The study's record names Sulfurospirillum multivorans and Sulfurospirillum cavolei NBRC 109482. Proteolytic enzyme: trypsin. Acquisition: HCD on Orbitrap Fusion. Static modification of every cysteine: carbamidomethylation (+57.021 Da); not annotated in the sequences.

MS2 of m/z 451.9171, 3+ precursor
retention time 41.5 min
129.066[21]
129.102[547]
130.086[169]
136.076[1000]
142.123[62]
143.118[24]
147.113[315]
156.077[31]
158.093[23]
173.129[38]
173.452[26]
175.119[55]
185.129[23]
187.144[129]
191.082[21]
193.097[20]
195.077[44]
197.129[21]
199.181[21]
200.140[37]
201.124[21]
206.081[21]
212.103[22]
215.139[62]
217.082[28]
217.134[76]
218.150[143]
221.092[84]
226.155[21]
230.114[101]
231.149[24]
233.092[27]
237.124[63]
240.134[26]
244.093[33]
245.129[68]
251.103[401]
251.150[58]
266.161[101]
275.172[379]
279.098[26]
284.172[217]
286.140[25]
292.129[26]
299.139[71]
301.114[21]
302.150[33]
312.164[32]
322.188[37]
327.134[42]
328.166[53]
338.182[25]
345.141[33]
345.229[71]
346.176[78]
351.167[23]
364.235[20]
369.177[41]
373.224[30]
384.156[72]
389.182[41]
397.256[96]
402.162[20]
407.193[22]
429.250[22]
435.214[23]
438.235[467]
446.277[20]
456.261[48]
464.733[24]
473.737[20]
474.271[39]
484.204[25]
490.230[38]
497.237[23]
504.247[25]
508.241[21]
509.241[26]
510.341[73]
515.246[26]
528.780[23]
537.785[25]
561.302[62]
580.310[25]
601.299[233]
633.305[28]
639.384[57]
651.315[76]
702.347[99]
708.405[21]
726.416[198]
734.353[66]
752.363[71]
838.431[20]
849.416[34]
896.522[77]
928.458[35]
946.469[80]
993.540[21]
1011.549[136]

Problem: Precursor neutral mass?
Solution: It is 1352.729 Da, since (m/z − 1.00728) × 3 gives that value.

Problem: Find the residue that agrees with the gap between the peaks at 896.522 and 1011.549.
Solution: Observed difference: 115.027. Matching residue: aspartate (D). Residue mass: 115.027.

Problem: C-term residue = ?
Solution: Lysine, i.e. K.

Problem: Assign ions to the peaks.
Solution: 147.11 y1; 284.17 y2; 397.26 y3; 510.34 y4; 639.38 y5; 726.42 y6; 896.52 y8; 1011.55 y9; 215.14 b2; 515.25 b5; 129.10 y1-H2O; 130.09 y1-NH3; 266.16 y2-H2O; 708.41 y6-H2O; 993.54 y9-H2O; 561.30 y10-H2O++; 197.13 b2-H2O; 497.24 b5-H2O; 187.14 a2; 286.14 int DGL; 301.11 int QDG; 345.14 int TQD; 364.24 int IIH; 402.16 int TQDG

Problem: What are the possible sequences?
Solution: ITQDGLSEIIHK
Probability: 99%
Apparently also in the isolation window: DYKPFTYYGAK/3 at m/z 451.56, with 218.15 y2; 275.17 y3; 279.10 b2; 407.19 b3; 438.24 y4; 504.25 b4; 601.30 y5; 651.32 b5; 702.35 y6; 752.36 b6; 849.42 y7; 946.47 y8